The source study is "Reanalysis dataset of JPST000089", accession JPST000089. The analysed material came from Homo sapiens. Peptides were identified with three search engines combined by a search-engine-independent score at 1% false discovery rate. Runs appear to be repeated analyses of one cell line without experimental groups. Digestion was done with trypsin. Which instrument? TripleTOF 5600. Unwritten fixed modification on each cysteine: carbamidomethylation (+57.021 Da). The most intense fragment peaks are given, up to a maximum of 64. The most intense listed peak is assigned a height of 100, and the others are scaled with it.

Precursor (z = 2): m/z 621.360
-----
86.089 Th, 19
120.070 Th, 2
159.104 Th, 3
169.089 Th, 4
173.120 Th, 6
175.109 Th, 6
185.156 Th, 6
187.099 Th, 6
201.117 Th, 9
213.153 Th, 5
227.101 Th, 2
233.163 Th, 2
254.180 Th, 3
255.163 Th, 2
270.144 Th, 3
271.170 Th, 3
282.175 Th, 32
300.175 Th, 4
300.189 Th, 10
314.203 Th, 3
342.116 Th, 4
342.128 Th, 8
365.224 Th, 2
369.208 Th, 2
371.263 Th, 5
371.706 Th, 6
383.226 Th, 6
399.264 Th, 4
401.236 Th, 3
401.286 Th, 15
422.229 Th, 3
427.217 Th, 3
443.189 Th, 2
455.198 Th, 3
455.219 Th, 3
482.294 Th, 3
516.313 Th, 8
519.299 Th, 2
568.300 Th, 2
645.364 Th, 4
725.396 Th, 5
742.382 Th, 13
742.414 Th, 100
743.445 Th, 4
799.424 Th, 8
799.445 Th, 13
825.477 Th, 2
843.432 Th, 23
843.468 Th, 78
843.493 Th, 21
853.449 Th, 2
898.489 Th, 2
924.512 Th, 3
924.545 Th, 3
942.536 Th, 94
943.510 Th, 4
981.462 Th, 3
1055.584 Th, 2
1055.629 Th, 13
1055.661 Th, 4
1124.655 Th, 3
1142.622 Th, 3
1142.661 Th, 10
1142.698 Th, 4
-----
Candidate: VSIVTPEDILR
Certainty: 0.99
Mods: none
Elemental formula: C55H96N14O18
Share of listed intensity explained: 58%
Bond coverage: 8 of 10
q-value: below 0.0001
From protein: Ubiquitin carboxyl-terminal hydrolase 14 (USP14, P54578)
Location: 455-465
Protein's organism: Homo sapiens
Order not shown by the fragments: I9-R11
Fragment matches: {"401.286": "y3", "516.313": "y4", "645.364": "y5", "742.414": "y6", "371.706": "y6(2+)", "843.468": "y7", "422.229": "y7(2+)", "942.536": "y8", "1055.629": "y9", "1142.661": "y10", "300.189": "b3", "399.264": "b4", "725.396": "y6-17", "924.512": "y8-18", "519.299": "y9-18(2+)", "1124.655": "y10-18", "482.294": "b5-18", "455.219": "int PEDI", "568.300": "int PEDIL"}